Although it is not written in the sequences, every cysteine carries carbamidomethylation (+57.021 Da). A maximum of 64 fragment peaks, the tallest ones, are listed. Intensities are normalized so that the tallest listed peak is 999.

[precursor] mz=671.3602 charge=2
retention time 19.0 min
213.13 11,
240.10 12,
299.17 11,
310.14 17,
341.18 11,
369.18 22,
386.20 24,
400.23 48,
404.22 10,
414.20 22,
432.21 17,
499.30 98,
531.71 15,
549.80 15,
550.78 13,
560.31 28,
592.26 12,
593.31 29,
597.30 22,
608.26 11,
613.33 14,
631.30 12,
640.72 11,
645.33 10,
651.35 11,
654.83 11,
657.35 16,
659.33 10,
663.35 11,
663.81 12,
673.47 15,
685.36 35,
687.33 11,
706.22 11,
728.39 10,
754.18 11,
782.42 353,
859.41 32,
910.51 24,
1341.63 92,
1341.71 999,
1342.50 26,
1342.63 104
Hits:
  GVSSTKPADVPAGR - 0.99
Chemical formula: C56H96N18O20; Share of listed intensity explained: 75%; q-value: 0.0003; From protein: YceI-family periplasmic protein (CCNA_03503, A0A0H3CBR8)
Peak labels: {"400.23": "y4", "499.30": "y5", "685.36": "y7", "782.42": "y8", "910.51": "y9", "549.80": "y11 2+", "593.31": "y12 2+", "432.21": "b5", "560.31": "b6", "657.35": "b7", "728.39": "b8", "597.30": "y6-NH3", "414.20": "b5-H2O", "1341.71": "p"}

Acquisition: The origin of the sample is Caulobacter vibrioides NA1000. Experimental condition: strain: NA1000; material: whole cells. Digestion protease: trypsin. The measurements were made on timsTOF Pro.